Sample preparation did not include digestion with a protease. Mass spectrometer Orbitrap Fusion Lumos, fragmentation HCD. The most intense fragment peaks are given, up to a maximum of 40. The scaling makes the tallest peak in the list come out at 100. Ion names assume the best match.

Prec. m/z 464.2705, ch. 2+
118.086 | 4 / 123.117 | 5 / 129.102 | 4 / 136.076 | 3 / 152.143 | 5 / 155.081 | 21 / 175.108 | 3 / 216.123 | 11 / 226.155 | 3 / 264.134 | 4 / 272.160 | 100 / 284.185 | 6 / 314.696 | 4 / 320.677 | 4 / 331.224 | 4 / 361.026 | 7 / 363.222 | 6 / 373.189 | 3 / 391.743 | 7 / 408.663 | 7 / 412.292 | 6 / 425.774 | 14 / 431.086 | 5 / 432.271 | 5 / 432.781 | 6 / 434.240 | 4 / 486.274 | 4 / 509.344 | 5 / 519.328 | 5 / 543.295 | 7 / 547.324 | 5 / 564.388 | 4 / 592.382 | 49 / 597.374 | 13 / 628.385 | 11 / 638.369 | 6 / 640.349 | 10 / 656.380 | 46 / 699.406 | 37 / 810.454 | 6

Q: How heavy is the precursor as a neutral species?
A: 926.526 Da, the result of (m/z minus 1.00728) times 2.

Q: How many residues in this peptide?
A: 9 residues in total.

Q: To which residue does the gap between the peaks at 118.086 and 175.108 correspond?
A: Gap of 57.022 observed, consistent with residue mass 57.021 for glycine (G).

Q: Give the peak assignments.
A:
m/z 118.09: y1
m/z 175.11: y2
m/z 272.16: y3
m/z 373.19: b3
m/z 412.29: int KIGI
m/z 432.27: parent-CH4SO++
m/z 486.27: b4
m/z 509.34: int PKIGI
m/z 543.30: b5
m/z 592.38: b6-CH4SO
m/z 628.39: a6
m/z 638.37: b6-H2O
m/z 656.38: b6
m/z 810.45: b8

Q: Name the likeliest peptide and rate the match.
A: M(ox)PKIGIPGV [99%]